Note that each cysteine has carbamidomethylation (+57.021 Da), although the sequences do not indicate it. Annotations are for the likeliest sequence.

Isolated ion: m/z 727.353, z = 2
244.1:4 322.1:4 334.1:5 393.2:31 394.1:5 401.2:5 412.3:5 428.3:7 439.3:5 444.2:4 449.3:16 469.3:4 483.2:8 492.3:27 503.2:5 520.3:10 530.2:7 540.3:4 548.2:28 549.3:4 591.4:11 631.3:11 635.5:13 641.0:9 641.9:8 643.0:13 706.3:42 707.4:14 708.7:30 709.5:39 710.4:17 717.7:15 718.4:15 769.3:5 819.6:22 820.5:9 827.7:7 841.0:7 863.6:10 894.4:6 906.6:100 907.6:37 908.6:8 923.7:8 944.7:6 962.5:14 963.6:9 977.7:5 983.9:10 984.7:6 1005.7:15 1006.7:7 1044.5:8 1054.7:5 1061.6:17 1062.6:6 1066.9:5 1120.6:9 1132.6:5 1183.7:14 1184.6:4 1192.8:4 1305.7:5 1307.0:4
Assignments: y8 (906.6), y6 (706.3), y8 13C (907.6), y3 (393.2), b5 (548.2), y4 (492.3), y7 (819.6), b10 (1061.6), b4 (449.3), y9 (1005.7), precursor-18^2 (718.4), b9 (962.5), y6 13C (707.4), y5 (591.4), a5 (520.3), b8 (863.6), y7 13C (820.5), y10 (1120.6), b9 13C (963.6), b10-17 (1044.5), y9 13C (1006.7), b5-18 (530.2), b10 13C (1062.6), y3 13C (394.1), b11 (1132.6), b3 (334.1), b5 13C (549.3), y2 (322.1)
Peptide candidates:
* FDADVSLDVVAM[Oxidation]R, probability 99%
Modifications: oxidation on M12
Chemical formula: C62H100N16O22S
Theoretical neutral mass: 1452.6919 Da
Intensity explained: 61%
Bond coverage: 9 of 12
Observed mass: 1452.691 Da
Residues the ladder does not order: F1-A3, M12-R13

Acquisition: The sample was prepared from Populus tremula x Populus alba. The sample: strain: INRA 717-1B4; material: leaf; extract: chitin bead affinity pull-down, SDS-PAGE gel slice in-gel tryptic digest. The digestion used trypsin. Instrument | LTQ Orbitrap Velos. Fragment masses are of low resolution, good to about 0.5 m/z.